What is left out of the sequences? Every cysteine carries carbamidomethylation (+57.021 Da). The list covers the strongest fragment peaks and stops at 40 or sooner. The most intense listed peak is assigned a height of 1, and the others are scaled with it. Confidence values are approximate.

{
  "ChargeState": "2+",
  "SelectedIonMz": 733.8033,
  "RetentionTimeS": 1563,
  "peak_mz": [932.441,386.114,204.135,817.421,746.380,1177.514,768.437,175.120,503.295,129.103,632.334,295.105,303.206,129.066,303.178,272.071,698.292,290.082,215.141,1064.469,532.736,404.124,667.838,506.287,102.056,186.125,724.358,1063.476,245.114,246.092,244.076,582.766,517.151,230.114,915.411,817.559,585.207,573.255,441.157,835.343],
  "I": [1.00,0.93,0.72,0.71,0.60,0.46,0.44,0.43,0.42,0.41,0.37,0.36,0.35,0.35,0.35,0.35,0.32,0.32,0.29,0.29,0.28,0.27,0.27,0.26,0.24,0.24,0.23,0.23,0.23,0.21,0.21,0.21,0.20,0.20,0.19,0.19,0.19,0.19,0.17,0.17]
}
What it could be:
1. ECNMDANETVQR 99%
Theoretical neutral mass: 1465.5926 Da | Mass error: -0.4 ppm | Protein match: GBF-interacting protein 1 N-terminal domain-containing protein (AXG93_3415s1270, A0A176WEL4) | Species: Marchantia polymorpha | Observed mass: 1465.592 Da | Order not fixed by the main ion series: E1-C2, T9-V10
Labelled peaks:
102.056 → a1
175.120 → y1
246.092 → int. NM
272.071 → b2-H2O
290.082 → b2
303.178 → y2
386.114 → b3-H2O
404.124 → b3
503.295 → y4
517.151 → b4-H2O
632.334 → y5
746.380 → y6
817.421 → y7
915.411 → y8-NH3
932.441 → y8
1063.476 → y9
1177.514 → y10
Likely co-fragmented peptide: MSGGDHIHAGTVVGK, charge 2, m/z 733.36; its peaks: y2 204.135, y3 303.206, b6 585.207, b7 698.292, y8 768.437

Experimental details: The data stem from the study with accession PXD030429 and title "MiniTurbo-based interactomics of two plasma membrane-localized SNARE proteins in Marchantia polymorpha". The analysed material came from Marchantia polymorpha. The study sets up miniTurbo-based proximity biotin labelling in the liverwort Marchantia polymorpha, using the plasma membrane SNARE proteins MpSYP12A and MpSYP13B as baits. Streptavidin pulldowns are compared with a Myc co-immunoprecipitation approach to identify candidate interactors of each SNARE. The proteins had been digested by trypsin. MS/MS on Q Exactive, fragmentation by HCD.